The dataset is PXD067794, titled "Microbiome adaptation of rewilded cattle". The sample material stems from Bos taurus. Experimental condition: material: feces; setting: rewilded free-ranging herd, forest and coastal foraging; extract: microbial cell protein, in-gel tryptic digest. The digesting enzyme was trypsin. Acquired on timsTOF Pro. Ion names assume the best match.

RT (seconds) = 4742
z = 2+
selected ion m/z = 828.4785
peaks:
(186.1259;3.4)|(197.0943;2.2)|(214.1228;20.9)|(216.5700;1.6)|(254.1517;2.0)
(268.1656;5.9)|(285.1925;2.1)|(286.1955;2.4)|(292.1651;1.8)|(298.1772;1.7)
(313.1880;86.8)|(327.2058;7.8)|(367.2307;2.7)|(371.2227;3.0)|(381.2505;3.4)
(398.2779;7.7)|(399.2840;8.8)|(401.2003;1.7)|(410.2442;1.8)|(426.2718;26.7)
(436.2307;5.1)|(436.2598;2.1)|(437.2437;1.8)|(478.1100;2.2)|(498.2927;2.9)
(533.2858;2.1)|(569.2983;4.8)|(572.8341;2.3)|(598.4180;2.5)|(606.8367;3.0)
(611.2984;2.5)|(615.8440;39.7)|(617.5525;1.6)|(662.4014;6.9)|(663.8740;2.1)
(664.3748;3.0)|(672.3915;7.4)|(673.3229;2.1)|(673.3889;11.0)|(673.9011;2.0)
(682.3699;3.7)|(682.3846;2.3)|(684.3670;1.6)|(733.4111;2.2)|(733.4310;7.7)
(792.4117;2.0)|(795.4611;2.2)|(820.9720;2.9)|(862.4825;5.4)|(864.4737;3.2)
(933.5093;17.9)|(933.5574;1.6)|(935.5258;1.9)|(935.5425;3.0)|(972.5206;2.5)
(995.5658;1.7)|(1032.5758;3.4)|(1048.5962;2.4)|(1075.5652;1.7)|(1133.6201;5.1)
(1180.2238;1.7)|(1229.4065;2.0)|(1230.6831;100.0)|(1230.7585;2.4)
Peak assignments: y3 at 436.2307, y5 at 662.4014, y6 at 733.4310, y7 at 862.4825, y8 at 933.5093, y9 at 1032.5758, y10 at 1133.6201, y11 at 1230.6831, y11^2+ at 615.8440, y12^2+ at 672.3915, b2 at 214.1228, b3 at 313.1880, b4 at 426.2718, y11-H2O^2+ at 606.8367, y12-NH3^2+ at 663.8740, b2-NH3 at 197.0943, a2 at 186.1259, a3 at 285.1925, a4 at 398.2779, internal PTV at 298.1772, internal NVI at 327.2058, internal TVAE at 401.2003, y12-NH3^2+ isotope at 664.3748
Matches:
1) VNVIPTVAEAIINFR - high, 99%
Mods: none; Species: Bos taurus; Neutral mass: 1654.942 Da; Order not fixed by the main ion series: V1-N2, N13-R15